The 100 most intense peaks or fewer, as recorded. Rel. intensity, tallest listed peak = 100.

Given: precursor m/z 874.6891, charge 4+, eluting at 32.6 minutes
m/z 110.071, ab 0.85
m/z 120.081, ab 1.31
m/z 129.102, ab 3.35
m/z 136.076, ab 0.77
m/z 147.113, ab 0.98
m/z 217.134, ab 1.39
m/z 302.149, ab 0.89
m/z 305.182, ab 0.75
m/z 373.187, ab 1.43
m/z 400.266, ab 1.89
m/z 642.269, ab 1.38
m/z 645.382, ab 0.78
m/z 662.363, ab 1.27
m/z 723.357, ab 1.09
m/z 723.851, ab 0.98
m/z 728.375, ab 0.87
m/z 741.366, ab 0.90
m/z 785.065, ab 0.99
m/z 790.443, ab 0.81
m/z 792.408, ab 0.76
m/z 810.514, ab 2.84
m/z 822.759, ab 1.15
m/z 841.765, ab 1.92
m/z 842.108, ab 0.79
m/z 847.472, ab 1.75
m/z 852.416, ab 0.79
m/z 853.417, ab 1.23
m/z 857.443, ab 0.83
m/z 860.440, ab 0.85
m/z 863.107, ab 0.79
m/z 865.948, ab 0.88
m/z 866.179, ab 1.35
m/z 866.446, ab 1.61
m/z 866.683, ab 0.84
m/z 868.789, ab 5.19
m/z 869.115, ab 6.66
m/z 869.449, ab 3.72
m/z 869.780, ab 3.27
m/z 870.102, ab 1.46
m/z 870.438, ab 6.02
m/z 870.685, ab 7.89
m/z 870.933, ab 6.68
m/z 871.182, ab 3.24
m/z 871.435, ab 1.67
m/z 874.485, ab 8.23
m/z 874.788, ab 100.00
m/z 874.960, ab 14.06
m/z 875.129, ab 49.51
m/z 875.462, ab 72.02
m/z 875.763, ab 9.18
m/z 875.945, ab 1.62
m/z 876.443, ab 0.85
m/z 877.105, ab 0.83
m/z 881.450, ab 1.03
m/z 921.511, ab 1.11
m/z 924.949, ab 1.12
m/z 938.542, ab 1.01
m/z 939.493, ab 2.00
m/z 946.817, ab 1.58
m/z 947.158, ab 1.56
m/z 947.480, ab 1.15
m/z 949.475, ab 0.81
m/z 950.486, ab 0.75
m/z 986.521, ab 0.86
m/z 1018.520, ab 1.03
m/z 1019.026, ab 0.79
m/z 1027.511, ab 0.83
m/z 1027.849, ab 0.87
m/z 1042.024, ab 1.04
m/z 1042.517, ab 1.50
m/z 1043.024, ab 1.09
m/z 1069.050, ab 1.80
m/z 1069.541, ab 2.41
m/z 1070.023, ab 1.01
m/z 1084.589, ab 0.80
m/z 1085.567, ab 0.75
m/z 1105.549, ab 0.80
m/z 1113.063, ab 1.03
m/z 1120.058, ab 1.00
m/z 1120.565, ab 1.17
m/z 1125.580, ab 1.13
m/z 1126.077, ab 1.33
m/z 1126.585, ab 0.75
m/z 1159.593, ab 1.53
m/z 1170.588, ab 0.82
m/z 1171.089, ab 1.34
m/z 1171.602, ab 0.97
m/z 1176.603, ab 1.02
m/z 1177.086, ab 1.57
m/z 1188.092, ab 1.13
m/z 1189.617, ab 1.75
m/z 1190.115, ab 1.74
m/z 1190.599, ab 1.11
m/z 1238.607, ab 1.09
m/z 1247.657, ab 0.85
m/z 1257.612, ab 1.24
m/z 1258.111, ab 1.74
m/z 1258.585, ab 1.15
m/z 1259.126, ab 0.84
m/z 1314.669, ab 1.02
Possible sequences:
- QTADKDPIIC(pam)TGVGQHQMFAAQFFKFDKPR	40%
- none of these	60%
Measured neutral mass: 3494.727 Da
What each peak is:
ion	m/z
Imm-H	110.071
Imm-F	120.081
y3	400.266
b6-NH3	642.269
y5	662.363
y6	790.443
b8-NH3	852.416
parent-NH3++++	870.438
parent-NH3++++ iso1	870.685
parent-NH3++++ iso2	870.933
parent-NH3++++ iso3	871.182
y15++	949.475
y26+++	1027.511
y26+++ iso1	1027.849
y17++	1042.024
y17++ iso1	1042.517
y17++ iso2	1043.024
y8	1084.589
y19++	1120.058
y19++ iso1	1120.565
y20++	1170.588
y20++ iso1	1171.089
b11	1257.612

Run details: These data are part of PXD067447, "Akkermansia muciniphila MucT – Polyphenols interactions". Organism: Akkermansia muciniphila ATCC BAA-835. Conditions of this sample: strain: MucT (ATCC BAA-835); material: cells; medium: basal medium; treatment: vehicle control; time: 12 h. Protease for the digest: trypsin. Instrument: Orbitrap Exploris 480 (fragmentation by HCD).